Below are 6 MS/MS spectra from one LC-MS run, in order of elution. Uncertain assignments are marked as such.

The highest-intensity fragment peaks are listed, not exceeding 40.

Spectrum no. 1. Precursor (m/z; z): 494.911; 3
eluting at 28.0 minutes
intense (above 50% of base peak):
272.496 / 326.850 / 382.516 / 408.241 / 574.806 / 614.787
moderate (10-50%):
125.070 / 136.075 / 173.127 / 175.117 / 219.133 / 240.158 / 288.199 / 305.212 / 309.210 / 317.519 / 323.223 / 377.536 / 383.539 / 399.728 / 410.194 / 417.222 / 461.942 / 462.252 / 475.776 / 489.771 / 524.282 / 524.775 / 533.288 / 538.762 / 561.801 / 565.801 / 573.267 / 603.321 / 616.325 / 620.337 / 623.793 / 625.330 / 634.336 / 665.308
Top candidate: [TMTpro]-RRES[Phospho]YSTTV (prob. 0.99)
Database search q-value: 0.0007
Source protein: Ecotropic viral integration site 5 protein homolog (EVI5, O60447)
Residues: 802-810
Stretches of unproven order: R1-R2, E3-Y5, S6-T7, T8-V9
Peak annotations: immonium Y 136.075, y2 219.133, intact tag 305.212, b2^2 309.210, b4-H3PO4^2 408.241, parent-H3PO4^3 462.252, b5-H3PO4^2 489.771, b6-H3PO4^2 533.288, b5^2 538.762, b6-H2O^2 573.267, b7-H2O^2 623.793, b8-H3PO4^2 634.336

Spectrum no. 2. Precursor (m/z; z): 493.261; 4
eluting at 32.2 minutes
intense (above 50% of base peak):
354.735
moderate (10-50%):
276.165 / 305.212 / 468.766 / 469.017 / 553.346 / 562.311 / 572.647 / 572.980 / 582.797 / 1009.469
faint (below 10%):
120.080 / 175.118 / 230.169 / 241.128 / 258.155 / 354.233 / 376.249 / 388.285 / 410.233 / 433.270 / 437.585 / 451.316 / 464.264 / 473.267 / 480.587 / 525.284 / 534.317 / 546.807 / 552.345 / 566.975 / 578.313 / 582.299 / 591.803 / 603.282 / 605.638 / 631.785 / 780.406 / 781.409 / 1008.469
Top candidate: [TMTpro]-AGETRFT[Phospho]DTRK[TMTpro] (prob. 0.90); alternatively [TMTpro]-AGET[Phospho]RFTDTRK[TMTpro] (prob. 0.05)
The peaks do not settle the modification site.
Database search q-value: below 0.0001
Stretches of unproven order: T4-R5, F6-D8, T9-R10
Peak annotations (first sequence): immonium F 120.080, int(TR) 258.155, intact tag 305.212, y3^2 354.735, b1 376.249, b5^2 410.233, b2 433.270, y1 451.316, parent-H3PO4^4 468.766, parent-H3PO4^4 isotope 469.017, b7-H3PO4^2 525.284, a3 534.317, b3 562.311, b8-H3PO4^2 582.797, b8^2 631.785

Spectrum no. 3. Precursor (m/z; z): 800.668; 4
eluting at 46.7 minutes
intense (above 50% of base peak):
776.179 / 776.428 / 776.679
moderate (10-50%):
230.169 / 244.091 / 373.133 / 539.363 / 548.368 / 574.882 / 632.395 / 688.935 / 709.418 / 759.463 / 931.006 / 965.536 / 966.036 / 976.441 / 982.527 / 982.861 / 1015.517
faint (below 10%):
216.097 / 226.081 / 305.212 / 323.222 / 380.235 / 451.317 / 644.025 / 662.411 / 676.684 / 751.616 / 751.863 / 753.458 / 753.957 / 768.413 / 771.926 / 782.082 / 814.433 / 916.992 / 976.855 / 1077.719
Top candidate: [TMTpro]-QEESES[Phospho]PVERPLK[TMTpro]ENPPNK[TMTpro] (prob. 0.50); alternatively [TMTpro]-QEES[Phospho]ESPVERPLK[TMTpro]ENPPNK[TMTpro] (prob. 0.10)
The peaks do not settle the modification site.
Peak annotations (first sequence): intact tag 305.212, y4^2 380.235, y1 451.317, y3 662.411, y13^3 709.418, y4 759.463, parent-H3PO4^4 776.179, parent-H3PO4^4 isotope 776.428, parent-H3PO4^4 2nd isotope 776.679, b6-H3PO4 976.441

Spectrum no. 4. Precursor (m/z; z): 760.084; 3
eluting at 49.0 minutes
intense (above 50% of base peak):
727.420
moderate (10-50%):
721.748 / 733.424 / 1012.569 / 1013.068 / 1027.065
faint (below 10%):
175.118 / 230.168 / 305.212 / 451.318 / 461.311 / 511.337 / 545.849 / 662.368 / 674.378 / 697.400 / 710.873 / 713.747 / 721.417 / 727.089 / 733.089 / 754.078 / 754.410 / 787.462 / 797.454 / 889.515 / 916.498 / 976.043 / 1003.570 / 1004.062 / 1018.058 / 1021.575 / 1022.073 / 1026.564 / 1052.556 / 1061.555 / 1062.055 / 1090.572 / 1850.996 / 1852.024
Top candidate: [TMTpro]-RK[TMTpro]QS[Phospho]SSEISLAVER (prob. 0.98)
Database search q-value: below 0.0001
Stretches of unproven order: K2-Q3, S9-E13
Peak annotations: y1 175.118, intact tag 305.212, b1 461.311, b3^2 511.337, b4-H3PO4^2 545.849, y6 674.378, b7-H3PO4^2 697.400, parent-H3PO4^3 727.420, parent-H2O^3 754.078, parent-NH3^3 754.410, y7 787.462, b9-H3PO4^2 797.454, b11-H3PO4^2 889.515, y8 916.498, b13-H3PO4^2 1003.570, b13^2 1052.556, y10 1090.572

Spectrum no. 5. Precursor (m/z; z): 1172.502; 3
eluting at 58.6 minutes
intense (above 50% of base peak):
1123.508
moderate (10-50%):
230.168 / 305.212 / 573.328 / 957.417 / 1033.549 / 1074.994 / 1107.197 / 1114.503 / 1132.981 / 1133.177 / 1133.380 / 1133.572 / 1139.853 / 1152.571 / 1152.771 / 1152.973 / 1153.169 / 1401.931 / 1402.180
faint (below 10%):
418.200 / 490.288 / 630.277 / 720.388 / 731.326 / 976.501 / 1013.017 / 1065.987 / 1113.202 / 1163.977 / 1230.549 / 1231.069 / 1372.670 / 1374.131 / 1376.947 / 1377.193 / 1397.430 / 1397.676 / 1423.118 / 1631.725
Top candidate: [TMTpro]-ANT[Phospho]PDS[Phospho]DITEK[TMTpro]TEDSSVPETPDNER (prob. 0.60); alternatively [TMTpro]-ANT[Phospho]PDSDITEK[TMTpro]T[Phospho]EDSSVPETPDNER (prob. 0.15); alternatively [TMTpro]-ANT[Phospho]PDSDIT[Phospho]EK[TMTpro]TEDSSVPETPDNER (prob. 0.10)
The peaks do not settle the modification site.
Source protein: SWI/SNF-related matrix-associated actin-dependent regulator of chromatin subfamily A containing DEAD/H box 1 (SMARCAD1, Q9H4L7)
Residues: 52-76
Peak annotations (first sequence): intact tag 305.212, y3 418.200, b2 490.288, b3-H3PO4 573.328, y5 630.277, y6 731.326, y8 957.417, parent-H3PO4^3 1139.853, y11 1230.549, b17-H3PO4^2 1231.069, y22-H3PO4^2 1374.131, y22^2 1423.118

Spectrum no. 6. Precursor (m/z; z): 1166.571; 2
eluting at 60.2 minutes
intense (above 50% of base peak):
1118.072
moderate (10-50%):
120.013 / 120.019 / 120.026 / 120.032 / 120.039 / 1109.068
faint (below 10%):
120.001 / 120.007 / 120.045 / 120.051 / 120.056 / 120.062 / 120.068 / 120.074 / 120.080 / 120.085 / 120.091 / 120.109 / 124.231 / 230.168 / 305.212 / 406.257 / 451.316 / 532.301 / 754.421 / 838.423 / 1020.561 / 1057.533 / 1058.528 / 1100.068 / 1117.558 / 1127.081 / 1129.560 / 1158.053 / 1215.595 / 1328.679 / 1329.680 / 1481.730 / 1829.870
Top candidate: [TMTpro]-TGS[Phospho]SSSILSASSESSEK[TMTpro] (prob. 0.55); alternatively [TMTpro]-TGSSS[Phospho]SILSASSESSEK[TMTpro] (prob. 0.15); alternatively [TMTpro]-TGSSSS[Phospho]ILSASSESSEK[TMTpro] (prob. 0.10); alternatively [TMTpro]-TGSS[Phospho]SSILSASSESSEK[TMTpro] (prob. 0.10)
The peaks do not settle the modification site.
Peak annotations (first sequence): intact tag 305.212, b1 406.257, y1 451.316, b3-H3PO4 532.301, y4 754.421, y7 1057.533, parent-NH3^2 1158.053, y9 1215.595, y10 1328.679, y10 isotope 1329.680

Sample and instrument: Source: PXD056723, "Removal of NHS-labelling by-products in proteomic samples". The study covers Homo sapiens and Bos taurus. Sample conditions: strain: Expi293; material: cell line tryptic peptides; treatment: pooled quench conditions; extract: phosphopeptide enriched (Zr IMAC); pooled channels: Tris, hydroxylamine, methylamine quench. Cleaved with trypsin. Fragmentation by HCD; spectra measured on Orbitrap Ascend.